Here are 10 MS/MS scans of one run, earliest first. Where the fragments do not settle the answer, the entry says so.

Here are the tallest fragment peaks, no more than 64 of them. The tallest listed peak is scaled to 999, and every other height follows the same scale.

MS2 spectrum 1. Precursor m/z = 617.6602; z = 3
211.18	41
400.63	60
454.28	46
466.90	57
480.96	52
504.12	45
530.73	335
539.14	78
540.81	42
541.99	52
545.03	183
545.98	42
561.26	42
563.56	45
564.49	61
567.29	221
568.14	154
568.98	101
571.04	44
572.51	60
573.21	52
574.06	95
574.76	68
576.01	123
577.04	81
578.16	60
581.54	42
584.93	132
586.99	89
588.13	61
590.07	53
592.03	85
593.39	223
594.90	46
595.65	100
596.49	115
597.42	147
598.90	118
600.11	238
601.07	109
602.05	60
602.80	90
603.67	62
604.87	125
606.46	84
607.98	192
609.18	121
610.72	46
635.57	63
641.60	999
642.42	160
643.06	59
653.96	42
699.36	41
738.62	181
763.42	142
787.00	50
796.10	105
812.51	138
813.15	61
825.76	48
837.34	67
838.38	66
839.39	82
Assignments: 763.42 = y6+, 592.03 = y9++, 699.36 = y11++, 812.51 = y13++, 454.28 = b4+, 480.96 = b8++, 545.03 = b9++, 839.39 = b14++
Top hit: ARPESKPH(cam)KQMLSER - very low, 15% or ARPESK(cam)PHKQMLSER - very low, 15% or ARPESKPHK(cam)QMLSER - very low, 10%

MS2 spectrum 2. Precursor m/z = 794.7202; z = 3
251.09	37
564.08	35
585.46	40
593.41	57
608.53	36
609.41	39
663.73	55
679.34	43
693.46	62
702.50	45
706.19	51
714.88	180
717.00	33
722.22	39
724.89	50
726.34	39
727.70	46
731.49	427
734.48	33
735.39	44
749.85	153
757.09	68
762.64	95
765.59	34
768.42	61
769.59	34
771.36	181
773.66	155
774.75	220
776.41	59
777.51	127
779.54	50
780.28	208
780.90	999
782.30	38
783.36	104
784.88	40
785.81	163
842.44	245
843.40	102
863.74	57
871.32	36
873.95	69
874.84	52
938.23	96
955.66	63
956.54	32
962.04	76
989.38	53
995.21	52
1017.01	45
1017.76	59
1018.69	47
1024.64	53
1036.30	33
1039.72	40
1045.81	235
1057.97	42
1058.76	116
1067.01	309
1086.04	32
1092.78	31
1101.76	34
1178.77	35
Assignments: 842.44 = y8+, 955.66 = y9+, 1017.01 = y17++, 251.09 = b2+, 771.36 = b12++, 1039.72 = b17++, 938.23 = b15++ or y9-NH3+, 843.40 = y8+ isotope, 956.54 = y9+ isotope
Top hit: HIVERN(deam)TEFYHIPTHSDASK - very low, 35% or HIVER(cit)NTEFYHIPTHSDASK - very low, 25%

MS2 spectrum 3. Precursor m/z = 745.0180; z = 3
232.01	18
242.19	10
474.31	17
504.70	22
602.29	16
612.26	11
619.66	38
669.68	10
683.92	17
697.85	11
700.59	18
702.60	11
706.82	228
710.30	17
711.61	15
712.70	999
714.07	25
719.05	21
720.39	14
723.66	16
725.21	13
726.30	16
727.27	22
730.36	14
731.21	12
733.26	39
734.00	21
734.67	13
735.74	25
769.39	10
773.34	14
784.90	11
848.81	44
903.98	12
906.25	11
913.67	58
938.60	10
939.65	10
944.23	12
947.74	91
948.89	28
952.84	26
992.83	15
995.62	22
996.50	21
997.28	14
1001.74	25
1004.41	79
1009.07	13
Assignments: 848.81 = y15++, 1001.74 = b17++, 947.74 = y17-H3PO4++, 1004.41 = y18-H3PO4++, 734.00 = b13-H2O++, 952.84 = b17-H3PO4++, 712.70 = precursor-H3PO4+++
Top hit: KLS(ph)ETVEETEGNSFKLEGR - low, 50% or KLSET(ph)VEETEGNSFKLEGR - very low, 30% or KLSETVEETEGNS(ph)FKLEGR - very low, 10%

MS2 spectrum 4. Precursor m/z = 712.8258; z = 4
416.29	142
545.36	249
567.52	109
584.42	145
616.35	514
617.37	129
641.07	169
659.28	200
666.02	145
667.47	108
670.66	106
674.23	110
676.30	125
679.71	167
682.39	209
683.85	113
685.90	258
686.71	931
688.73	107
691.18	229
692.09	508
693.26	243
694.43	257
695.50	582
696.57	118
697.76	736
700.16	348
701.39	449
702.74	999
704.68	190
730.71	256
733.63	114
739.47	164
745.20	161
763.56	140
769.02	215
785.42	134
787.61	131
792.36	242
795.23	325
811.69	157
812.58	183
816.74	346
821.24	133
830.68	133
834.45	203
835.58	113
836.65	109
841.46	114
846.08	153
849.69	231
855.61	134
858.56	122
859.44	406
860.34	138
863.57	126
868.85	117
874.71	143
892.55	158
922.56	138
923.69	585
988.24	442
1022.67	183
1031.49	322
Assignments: 416.29 = y3+, 545.36 = y4+, 616.35 = y5+, 787.61 = y6+, 695.50 = y11++, 841.46 = y13++, 584.42 = b9++, 666.02 = b10++, 795.23 = b12++, 859.44 = b13++, 923.69 = b14++, 988.24 = b15++, 1031.49 = b16++, 617.37 = y5+ isotope
Top hit: HDC(cam)DLLREQYEEEQESK(carb)AELQR - high, 90%

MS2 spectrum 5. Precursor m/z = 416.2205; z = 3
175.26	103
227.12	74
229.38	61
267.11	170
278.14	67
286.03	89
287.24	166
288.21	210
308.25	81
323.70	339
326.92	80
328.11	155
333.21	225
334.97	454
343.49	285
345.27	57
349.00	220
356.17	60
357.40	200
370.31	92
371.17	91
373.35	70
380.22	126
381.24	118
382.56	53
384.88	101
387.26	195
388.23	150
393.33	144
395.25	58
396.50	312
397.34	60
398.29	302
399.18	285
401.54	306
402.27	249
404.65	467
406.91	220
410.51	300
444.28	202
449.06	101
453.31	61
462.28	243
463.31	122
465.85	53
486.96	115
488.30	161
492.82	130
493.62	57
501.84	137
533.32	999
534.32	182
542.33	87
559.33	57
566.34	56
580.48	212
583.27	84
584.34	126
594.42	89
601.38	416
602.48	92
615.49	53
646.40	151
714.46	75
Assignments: 533.32 = y4+, 646.40 = y5+, 323.70 = y5++, 380.22 = y6++, 488.30 = b5+, 601.38 = b6+, 714.46 = b7+, 387.26 = y3-NH3+, 410.51 = precursor-H2O+++, 534.32 = y4+ isotope, 602.48 = b6+ isotope
Top hit: GGNKMIIEE(cam)AK - low, 45% or GGNKMIIEEAK(cam) - very low, 25% or GGNKMIIE(cam)EAK - very low, 5%

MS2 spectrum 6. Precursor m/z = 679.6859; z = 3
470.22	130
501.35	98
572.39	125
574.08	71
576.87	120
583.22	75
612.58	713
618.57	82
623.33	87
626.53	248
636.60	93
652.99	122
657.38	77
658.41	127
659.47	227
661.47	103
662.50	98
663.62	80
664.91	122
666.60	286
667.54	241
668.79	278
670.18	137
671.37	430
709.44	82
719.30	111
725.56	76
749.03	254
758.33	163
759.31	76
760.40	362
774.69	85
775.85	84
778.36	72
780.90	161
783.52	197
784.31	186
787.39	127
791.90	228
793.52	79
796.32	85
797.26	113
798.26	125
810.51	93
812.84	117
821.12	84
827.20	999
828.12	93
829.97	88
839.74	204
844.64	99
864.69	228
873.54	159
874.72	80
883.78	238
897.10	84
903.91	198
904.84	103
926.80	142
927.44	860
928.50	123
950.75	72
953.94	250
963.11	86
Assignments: 501.35 = y3+, 572.39 = y4+, 758.33 = y5+, 873.54 = y6+, 626.53 = y10++, 719.30 = y11++, 783.52 = y12++, 827.20 = y13++, 927.44 = y15++, 574.08 = b11-H2O++, 883.78 = y14++ or b8+, 759.31 = y5+ isotope, 874.72 = y6+ isotope
Top hit: LASLSEK(cam)PPAIDWAYYR - very low, 35% or LASLSE(cam)KPPAIDWAYYR - very low, 30% or (cam)-LASLSEKPPAIDWAYYR - very low, 5%

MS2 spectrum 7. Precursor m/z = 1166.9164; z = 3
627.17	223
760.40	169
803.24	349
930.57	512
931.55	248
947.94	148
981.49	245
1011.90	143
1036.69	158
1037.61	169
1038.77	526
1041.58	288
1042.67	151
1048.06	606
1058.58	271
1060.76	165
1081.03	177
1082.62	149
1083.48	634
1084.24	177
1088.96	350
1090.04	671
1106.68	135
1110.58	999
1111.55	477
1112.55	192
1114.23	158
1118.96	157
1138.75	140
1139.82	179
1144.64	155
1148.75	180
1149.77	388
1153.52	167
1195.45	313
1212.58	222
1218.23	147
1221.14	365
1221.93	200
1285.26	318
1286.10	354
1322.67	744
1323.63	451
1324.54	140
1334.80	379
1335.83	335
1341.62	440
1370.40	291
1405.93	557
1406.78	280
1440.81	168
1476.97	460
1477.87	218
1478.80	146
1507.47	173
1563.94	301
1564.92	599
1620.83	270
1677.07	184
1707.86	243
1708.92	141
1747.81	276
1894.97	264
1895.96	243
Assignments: -
Top hit: no peptide assigned

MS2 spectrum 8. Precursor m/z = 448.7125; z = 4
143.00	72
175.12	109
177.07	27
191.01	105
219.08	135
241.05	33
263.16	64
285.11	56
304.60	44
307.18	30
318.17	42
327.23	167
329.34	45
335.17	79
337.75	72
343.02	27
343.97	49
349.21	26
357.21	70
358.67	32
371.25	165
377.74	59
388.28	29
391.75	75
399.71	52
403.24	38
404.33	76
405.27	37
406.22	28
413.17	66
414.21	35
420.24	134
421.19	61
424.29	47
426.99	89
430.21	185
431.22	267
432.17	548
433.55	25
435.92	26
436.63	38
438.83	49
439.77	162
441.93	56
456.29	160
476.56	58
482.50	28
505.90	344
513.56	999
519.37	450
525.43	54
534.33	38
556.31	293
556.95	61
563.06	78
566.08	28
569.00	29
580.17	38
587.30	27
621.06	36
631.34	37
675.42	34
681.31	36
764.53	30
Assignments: 175.12 = y1+, 456.29 = y6++, 505.90 = y7++, 556.31 = y8++, 371.25 = y8+++, 420.24 = y9+++, 219.08 = b2+, 534.33 = b4+, 681.31 = b5+, 519.37 = y11-H2O+++, 432.17 = b7-H2O++, 191.01 = a2+
Top hit: SMEWFTVIEH(cam)YHR - very low, 35% or SMEWFTVIEHYH(cam)R - very low, 35%

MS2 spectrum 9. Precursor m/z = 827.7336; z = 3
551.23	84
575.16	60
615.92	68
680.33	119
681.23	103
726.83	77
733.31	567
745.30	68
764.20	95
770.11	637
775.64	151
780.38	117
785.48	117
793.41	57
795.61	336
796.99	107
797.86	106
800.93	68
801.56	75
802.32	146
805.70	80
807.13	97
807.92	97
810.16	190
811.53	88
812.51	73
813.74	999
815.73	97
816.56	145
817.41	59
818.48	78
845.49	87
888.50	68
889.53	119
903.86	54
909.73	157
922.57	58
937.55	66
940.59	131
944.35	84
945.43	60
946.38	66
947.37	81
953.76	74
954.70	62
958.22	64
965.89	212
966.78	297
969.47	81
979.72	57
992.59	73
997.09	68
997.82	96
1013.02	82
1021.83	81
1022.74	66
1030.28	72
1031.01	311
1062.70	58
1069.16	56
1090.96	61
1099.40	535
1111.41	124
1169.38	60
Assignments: 888.50 = y8+, 615.92 = y11++, 680.33 = y12++, 780.38 = y14++, 909.73 = y16++, 965.89 = y17++, 1099.40 = y19++, 733.31 = y19+++, 551.23 = b4+, 793.41 = b6+, 922.57 = b7+, 889.53 = b15++, 997.82 = b17++, 1111.41 = b19++
Top hit: (carb)-IQHELEEAEERADIAESQVNK - low, 40% or (carb)-LQHELEEAEERADIAESQVNK - low, 40%

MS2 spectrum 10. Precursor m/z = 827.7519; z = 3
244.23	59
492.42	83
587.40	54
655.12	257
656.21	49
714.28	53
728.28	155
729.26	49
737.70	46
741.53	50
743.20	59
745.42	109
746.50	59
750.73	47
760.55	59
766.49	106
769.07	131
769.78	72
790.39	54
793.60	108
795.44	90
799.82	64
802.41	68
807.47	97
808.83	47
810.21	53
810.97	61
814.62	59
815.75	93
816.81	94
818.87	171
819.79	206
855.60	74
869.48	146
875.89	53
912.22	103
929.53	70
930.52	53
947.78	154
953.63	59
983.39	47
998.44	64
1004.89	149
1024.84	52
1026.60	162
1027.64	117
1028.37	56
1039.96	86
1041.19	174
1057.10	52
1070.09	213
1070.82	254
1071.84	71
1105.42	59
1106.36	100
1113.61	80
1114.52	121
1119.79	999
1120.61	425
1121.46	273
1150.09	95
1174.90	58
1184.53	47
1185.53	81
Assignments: 244.23 = y2+, 745.42 = y7+, 929.53 = y9+, 1026.60 = y10+, 587.40 = y11++, 807.47 = y15++, 1004.89 = y19++, 1039.96 = y20++, 1113.61 = y21++, 1184.53 = y23++, 983.39 = b10+, 492.42 = b10++, 655.12 = b13++, 1070.09 = b21++, 1119.79 = b22++, 728.28 = b14++ or y7-NH3+, 746.50 = y7+ isotope, 930.52 = y9+ isotope, 1027.64 = y10+ isotope
Top hit: IAAFADAAVDPIDFPLAPAYAVPK, carrying a calcium ion in place of two protons (+37.947 Da) at an undetermined site - high, 90%

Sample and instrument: Origin (species): Mus musculus. Experimental condition: strain: C57BL/6J; material: soleus muscle; treatment: hypergravity. Enzyme: trypsin. Acquisition instrument: LTQ Orbitrap Elite. Fragment m/z values are accurate only to about 0.5.